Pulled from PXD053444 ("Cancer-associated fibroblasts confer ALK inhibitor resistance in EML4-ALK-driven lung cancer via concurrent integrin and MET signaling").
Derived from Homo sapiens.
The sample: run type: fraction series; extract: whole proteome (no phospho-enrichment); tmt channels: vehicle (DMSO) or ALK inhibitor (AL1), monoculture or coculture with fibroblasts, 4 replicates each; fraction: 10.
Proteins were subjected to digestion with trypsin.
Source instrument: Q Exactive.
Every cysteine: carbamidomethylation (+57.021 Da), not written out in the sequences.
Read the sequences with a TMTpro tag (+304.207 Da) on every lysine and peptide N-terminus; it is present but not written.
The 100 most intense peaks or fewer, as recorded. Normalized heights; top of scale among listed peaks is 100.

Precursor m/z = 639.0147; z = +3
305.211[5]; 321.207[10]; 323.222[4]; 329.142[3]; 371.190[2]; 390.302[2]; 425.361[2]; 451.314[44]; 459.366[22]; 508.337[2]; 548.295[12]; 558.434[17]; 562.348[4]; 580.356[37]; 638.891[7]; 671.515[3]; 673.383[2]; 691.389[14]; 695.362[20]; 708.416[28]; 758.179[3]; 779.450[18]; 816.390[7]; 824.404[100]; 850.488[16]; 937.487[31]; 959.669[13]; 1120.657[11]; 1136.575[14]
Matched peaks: b4 824.404, y1 451.314, y2 580.356, b5 937.487, y3 708.416, b3 695.362, y4 779.450, y5 850.488, y3-NH3 691.389, b7 1136.575, b2 548.295, intact tag 305.211, y2-H2O 562.348, internal AQE 329.142, internal ELQ 371.190
ID: ENFELQAAQEK, probability 99%
Chemical formula: C72[13C]14H137N17[15N]4O27
Theoretical neutral mass: 1914.0344 Da
Mass error: -6.3 ppm
Explained intensity: 77%
Bonds covered: 9 of 10
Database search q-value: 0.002
Protein: Ankyrin repeat domain-containing protein 17 (ANKRD17, O75179)
Species: Homo sapiens
Observed mass: 1914.022 Da
Stretches of unproven order: E1-N2